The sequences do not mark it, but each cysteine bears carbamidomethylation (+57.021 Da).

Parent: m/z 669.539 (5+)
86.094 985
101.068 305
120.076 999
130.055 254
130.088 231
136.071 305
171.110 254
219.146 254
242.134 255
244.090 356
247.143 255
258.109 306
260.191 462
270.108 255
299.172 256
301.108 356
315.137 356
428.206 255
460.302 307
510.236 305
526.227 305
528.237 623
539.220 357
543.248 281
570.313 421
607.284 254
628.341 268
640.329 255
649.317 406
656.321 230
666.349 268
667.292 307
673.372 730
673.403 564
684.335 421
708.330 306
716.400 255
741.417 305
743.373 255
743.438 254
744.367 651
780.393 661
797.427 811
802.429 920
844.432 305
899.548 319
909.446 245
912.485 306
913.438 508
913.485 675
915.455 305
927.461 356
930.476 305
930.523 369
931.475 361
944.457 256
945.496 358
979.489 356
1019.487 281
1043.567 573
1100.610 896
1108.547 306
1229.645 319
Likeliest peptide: LAGGNDVGIFVAGIQEGTSAEQEGLQEGDQILK 90%
Monoisotopic mass: 3342.6579 Da | Backbone bonds with an ion: 10 of 32 | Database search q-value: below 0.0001 | Protein's organism: Homo sapiens | Measured neutral mass: 3342.659 Da | Order not shown by the fragments: L1-G4, N5-D6, V7-G8, F10-V11, A12-Q22, G24-L25, G28-K33
Ion assignments:
86.094  Imm-L/I
130.088  y(1)-NH3
299.172  b(4)
510.236  b(6)-H2O
528.237  b(6)
667.292  b(8)-NH3
673.403  y(6)
684.335  b(8)
780.393  b(9)-NH3
797.427  b(9)
802.429  y(7)
912.485  y(8)-H2O
913.485  y(8)-NH3
927.461  b(10)-NH3
930.476  y(8)
1043.567  b(11)
1100.610  y(10)
1229.645  y(11)

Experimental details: The sample was taken from Homo sapiens. Shotgun proteome profiling of a human induced pluripotent stem cell line using a long monolithic silica C18 column without prefractionation. Replicate injections were measured to build a protein database; no experimental comparison is designed. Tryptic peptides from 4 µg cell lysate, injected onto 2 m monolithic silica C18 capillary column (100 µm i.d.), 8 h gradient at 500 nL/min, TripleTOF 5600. The sample: material: induced pluripotent stem cells; strain: 32R1-P32. Proteins were digested with trypsin. Instrument: TripleTOF 5600.